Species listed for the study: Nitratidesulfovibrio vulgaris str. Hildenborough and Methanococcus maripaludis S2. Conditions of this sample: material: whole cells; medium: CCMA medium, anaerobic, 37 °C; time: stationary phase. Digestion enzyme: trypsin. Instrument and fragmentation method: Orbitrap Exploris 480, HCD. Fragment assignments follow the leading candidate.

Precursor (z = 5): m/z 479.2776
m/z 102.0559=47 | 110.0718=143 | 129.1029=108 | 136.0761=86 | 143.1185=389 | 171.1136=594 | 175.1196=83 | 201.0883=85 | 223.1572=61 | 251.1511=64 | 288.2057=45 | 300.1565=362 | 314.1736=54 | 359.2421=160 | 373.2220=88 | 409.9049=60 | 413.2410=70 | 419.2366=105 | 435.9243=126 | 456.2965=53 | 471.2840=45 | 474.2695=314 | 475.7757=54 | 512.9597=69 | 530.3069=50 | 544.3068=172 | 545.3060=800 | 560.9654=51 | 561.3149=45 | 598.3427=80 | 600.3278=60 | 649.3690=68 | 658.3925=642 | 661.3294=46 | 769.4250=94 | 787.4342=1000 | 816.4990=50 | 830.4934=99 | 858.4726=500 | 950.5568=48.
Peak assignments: 435.9243 -> y12³⁺, 251.1511 -> b2, 475.7757 -> b8²⁺, 544.3068 -> b9²⁺, 419.2366 -> b11³⁺, 129.1029 -> y1-H2O, 769.4250 -> b14-NH3²⁺, 223.1572 -> a2, 102.0559 -> immonium E, 110.0718 -> immonium H
Call: HIITTRVEHPAVLSLAQHLEK (60%)
Measured neutral mass: 2391.352 Da